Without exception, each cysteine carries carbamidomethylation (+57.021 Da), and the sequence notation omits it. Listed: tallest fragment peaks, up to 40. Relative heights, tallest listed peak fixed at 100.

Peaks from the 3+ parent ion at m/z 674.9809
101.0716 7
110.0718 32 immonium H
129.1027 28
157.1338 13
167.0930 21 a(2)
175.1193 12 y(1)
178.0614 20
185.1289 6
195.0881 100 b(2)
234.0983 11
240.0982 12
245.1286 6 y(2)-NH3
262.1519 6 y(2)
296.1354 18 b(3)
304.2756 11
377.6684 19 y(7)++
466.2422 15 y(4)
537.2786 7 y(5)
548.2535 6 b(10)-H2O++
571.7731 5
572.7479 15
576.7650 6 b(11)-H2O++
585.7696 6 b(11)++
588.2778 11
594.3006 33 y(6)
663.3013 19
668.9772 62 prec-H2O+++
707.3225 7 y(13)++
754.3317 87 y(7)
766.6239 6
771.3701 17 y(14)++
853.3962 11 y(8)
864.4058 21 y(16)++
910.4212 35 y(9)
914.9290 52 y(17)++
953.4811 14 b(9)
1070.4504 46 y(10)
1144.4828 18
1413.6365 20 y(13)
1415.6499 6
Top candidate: GHTGEKPFVCGVCGAGFSR, secure
Formula: C86H131N27O26S2 | Explained intensity: 78% | Bonds covered: 13 of 18 | Species: Homo sapiens | Order taken from the database: G1-H2, G4-E5, P7-V9, G16-F17

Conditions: Source species: Homo sapiens. Experimental condition: strain: U2OS; material: cells; method: Q Exactive HF; fraction: F5. Peptides were produced with trypsin as the protease. Ion dissociation was performed by HCD.